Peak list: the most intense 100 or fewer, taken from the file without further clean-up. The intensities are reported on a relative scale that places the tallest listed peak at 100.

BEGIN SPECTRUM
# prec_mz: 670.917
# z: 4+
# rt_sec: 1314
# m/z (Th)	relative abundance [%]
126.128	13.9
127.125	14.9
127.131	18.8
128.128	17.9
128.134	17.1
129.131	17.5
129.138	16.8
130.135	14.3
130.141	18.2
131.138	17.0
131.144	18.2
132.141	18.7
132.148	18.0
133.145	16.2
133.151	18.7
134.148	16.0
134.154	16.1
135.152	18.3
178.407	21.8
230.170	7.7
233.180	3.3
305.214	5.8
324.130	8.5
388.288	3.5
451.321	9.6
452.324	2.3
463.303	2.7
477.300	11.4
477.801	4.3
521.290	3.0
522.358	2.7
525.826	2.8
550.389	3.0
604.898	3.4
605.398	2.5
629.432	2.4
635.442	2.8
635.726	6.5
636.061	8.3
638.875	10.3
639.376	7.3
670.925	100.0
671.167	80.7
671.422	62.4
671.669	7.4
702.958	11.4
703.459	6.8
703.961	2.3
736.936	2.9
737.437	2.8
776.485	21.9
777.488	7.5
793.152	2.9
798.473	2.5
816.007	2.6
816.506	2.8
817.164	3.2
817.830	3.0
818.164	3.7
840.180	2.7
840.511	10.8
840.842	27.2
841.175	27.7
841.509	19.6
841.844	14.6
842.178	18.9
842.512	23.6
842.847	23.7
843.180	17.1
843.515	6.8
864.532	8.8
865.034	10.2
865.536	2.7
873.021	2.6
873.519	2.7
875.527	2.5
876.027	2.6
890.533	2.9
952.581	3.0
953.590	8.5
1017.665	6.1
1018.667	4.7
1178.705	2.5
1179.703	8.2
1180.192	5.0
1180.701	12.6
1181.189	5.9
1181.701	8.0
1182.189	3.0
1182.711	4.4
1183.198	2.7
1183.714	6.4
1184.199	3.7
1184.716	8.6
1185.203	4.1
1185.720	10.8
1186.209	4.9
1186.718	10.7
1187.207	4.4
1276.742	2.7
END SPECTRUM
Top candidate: [+304.2071]-SEK[+304.2071]PPEPVK[+304.2071]PEVK[+304.2071]
Match probability: 0.99
Molecular formula: C98[13C]28H210N20[15N]8O33
Theoretical neutral mass: 2679.6317 Da
Intensity explained: 43%
Cleavages seen: 8 of 12
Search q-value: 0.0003
From protein: Cysteine and histidine-rich domain-containing protein 1 (CHORDC1, Q9UHD1)
Location: 66-78
Organism: Homo sapiens
Precursor neutral mass: 2679.639 Da
Order not shown by the fragments: S1-E2, P5-E6, P7-V8, P10-E11
Peak labels:
  126.13 reporter
  127.13 reporter
  127.13 reporter
  128.13 reporter
  128.13 reporter
  129.13 reporter
  129.14 reporter
  130.14 reporter
  130.14 reporter
  131.14 reporter
  131.14 reporter
  132.14 reporter
  132.15 reporter
  133.15 reporter
  133.15 reporter
  134.15 reporter
  134.15 reporter
  135.15 reporter
  305.21 intact tag
  451.32 y1
  452.32 y1 M+1
  477.30 b3^2
  477.80 b3^2 M+1
  521.29 b2
  525.83 b4^2
  550.39 y2
  604.90 y5^2
  605.40 y5^2 M+1
  629.43 internal-PVK[+304.2071]
  635.73 b9^3
  636.06 b9^3 M+1
  638.88 b6^2
  639.38 b6^2 M+1
  702.96 y7^2
  703.46 y7^2 M+1
  703.96 y7^2 M+2
  736.94 b8^2
  737.44 b8^2 M+1
  776.49 y4
  777.49 y4 M+1
  816.01 y9^2
  816.51 y9^2 M+1
  864.53 y10^2
  865.03 y10^2 M+1
  865.54 y10^2 M+2
  952.58 internal-PPEPVK[+304.2071]
  953.59 b3
  1276.74 b6

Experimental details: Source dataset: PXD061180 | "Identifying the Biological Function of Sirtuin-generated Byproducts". Source species: Homo sapiens. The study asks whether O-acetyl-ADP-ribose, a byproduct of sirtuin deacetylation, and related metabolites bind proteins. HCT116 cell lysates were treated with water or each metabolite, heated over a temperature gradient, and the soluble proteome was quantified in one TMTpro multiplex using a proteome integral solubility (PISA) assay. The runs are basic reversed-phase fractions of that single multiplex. The sample: strain: HCT116; material: cell lysate; extract: soluble fraction after 48-58 °C heat gradient; multiplexed treatments: water control, O-acetyl-ADP-ribose, ADP-ribose, nicotinamide, NAD, AMP (1 mM each). Digestion was done with trypsin. Instrument: Orbitrap Fusion Lumos (fragmentation by HCD).